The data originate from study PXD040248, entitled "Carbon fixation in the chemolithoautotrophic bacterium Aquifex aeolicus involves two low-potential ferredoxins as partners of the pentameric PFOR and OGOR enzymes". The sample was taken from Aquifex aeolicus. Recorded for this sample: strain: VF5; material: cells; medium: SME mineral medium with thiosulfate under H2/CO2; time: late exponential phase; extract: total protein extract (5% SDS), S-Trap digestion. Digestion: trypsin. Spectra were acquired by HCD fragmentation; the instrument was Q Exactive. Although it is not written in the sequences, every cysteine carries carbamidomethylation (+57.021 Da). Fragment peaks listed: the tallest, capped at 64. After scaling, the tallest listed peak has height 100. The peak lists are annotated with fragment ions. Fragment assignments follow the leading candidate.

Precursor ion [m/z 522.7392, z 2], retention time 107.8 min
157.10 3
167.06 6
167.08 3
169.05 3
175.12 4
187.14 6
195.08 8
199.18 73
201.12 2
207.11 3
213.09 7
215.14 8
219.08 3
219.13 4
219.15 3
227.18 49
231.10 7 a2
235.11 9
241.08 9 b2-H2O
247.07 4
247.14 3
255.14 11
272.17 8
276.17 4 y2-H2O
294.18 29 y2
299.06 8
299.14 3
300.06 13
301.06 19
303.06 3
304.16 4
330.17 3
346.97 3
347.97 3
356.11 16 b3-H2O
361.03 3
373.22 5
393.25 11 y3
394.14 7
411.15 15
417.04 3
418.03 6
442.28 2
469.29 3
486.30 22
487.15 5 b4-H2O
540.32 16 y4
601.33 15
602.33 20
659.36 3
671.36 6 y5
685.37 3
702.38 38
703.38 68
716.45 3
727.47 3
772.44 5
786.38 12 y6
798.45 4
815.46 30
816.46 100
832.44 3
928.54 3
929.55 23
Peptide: EEDMFVFK - high, 90%
Modified residues: none; Elemental formula: C48H69N9O15S; Calculated mass: 1043.4634 Da; Error: +0.4 ppm; Share of listed intensity explained: 15%; Backbone bonds with an ion: 5 of 7; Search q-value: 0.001; Species: Aquifex aeolicus
Looks chimeric with: ILITDLTPR (2+), giving 175.12 -> y1, 227.18 -> b2, 272.17 -> y2, 373.22 -> y3, 486.30 -> y4, 601.33 -> y5, 702.38 -> y6, 815.46 -> y7, 928.54 -> y8